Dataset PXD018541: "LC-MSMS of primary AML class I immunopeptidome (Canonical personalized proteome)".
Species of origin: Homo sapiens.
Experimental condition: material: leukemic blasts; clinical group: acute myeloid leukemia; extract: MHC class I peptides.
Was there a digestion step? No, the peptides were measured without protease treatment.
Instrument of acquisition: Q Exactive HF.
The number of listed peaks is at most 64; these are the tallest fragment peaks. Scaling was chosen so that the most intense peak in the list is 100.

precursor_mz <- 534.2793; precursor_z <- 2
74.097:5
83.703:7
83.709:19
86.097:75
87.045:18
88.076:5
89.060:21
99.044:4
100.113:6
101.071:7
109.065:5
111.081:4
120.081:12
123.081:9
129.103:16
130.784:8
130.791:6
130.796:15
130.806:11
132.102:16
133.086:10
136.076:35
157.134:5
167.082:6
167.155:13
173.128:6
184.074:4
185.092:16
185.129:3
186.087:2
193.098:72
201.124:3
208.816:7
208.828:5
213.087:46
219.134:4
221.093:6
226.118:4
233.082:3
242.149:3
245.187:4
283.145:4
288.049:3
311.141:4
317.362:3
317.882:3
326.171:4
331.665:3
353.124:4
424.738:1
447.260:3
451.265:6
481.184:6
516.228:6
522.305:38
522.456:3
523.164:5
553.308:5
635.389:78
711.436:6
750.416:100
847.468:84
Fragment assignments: imm(L/I) = 86.097; y1 = 132.102; imm(Y) = 136.076; int IA-28 = 157.134; int PD-28 = 185.092; int IA = 185.129; a2 = 193.098; int PD = 213.087; b2 = 221.093; int PDI = 326.171; y3 = 451.265; y4 = 522.305; int PDIAR = 553.308; y5 = 635.389; y6 = 750.416; y7 = 847.468
Potential peptides:
1) GYPDIARYL [very strong]
Modifications: none
Monoisotopic mass: 1066.5447 Da
Mass error: -0.7 ppm
Matched intensity: 66%
Backbone bonds with an ion: 6 of 8
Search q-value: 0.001
Observed mass: 1066.544 Da